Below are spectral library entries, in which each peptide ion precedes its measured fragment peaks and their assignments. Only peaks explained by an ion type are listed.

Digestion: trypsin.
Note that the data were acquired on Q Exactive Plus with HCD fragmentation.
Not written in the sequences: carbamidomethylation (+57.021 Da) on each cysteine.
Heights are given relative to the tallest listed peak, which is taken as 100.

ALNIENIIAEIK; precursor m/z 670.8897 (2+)
102.054	3	immonium E
129.101	12	y1-H2O
130.085	9	y1-NH3
147.111	21	y1
157.132	100	a2
185.127	62	b2
200.137	60	int LN-CO
201.085	4	int AE
215.137	3	int IE-CO
228.132	36	int LN
243.131	4	int IE
244.090	6	int EN
260.194	26	y2
299.168	67	b3
314.168	11	int IAE
339.163	4	int NIE-H2O
341.215	8	int LNI
357.173	21	int NIE
371.225	11	y3-H2O
384.257	10	a4
389.236	11	y3
412.251	9	b4
427.251	5	int IIAE
442.262	4	y4-H2O
460.272	35	y4
470.256	10	int LNIE
513.298	3	y9-NH3++
523.283	3	b5-H2O
524.268	6	b5-NH3
541.293	13	b5
573.356	28	y5
638.306	3	b6-NH3
686.439	9	y6
751.392	4	b7-NH3
768.420	3	b7
800.481	25	y7
911.512	6	y8-H2O
929.522	46	y8
1042.605	14	y9
1139.622	4	y10-NH3
1156.647	14	y10
Probability: 0.99

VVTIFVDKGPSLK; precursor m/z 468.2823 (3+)
120.081	50	immonium F
129.102	45	y1-H2O
130.086	20	y1-NH3
147.112	30	y1
171.148	79	a2
173.128	10	int VT-CO
183.112	5	int VT-H2O
187.143	100	int TI-CO
197.128	8	int TI-H2O
199.143	20	b2
201.123	15	int VT
215.138	30	int TI
219.148	16	int FV-CO
233.164	7	int IF-CO
244.128	5	int DK
247.143	8	int FV
260.196	6	y2
261.159	5	int IF
362.207	7	int TIF
372.714	3	y7++
422.246	7	y8++
444.281	9	y4
483.293	4	y5-H2O
495.782	28	y9++
501.304	25	y5
552.326	6	y10++
602.848	8	y11++
629.397	18	y6
726.413	4	y7-H2O
744.423	31	y7
843.491	24	y8
972.552	4	y9-H2O
990.557	45	y9
Probability: 0.99

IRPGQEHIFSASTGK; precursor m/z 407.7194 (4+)
120.081	59	immonium F
127.086	5	b2-NH3++
129.102	64	y1-H2O
130.086	29	y1-NH3
131.081	6	int SA-CO
147.112	44	y1
159.075	7	int SA
175.119	7	b3-H2O++
186.123	12	y2-H2O
187.108	8	y2-NH3
189.086	4	int ST
204.134	44	y2
233.164	5	int IF-CO
253.165	23	b2-NH3
261.157	4	int IF
270.192	14	b2
305.181	27	y3
392.213	33	y4
401.206	6	b7-NH3++
409.716	100	b7++
463.247	7	y5
466.259	32	b8++
539.793	11	b9++
549.243	6	int PGQEH
550.280	5	y6
552.323	5	b5
574.302	25	b10-H2O++
583.310	6	b10++
583.810	7	b10++ 13C
653.371	5	a6
681.365	28	b6
818.425	39	b7
Probability: 0.99

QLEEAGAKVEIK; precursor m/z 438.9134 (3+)
101.071	12	a1
102.055	33	immonium E
129.102	100	y1-H2O
130.086	45	y1-NH3
147.112	74	y1
214.154	10	a2
224.138	11	b2-H2O
225.122	11	b2-NH3
260.195	39	y2
372.733	11	y7++
389.237	6	y3
408.251	16	y8++
432.909	15	precursor-H2O+++
463.767	10	y9-H2O++
482.220	8	b4-H2O
488.305	11	y4
519.269	11	b10-H2O++
528.289	16	y10-H2O++
610.279	9	b6-H2O
616.402	7	y5
681.315	13	b7-H2O
744.463	10	y7
Probability: 0.99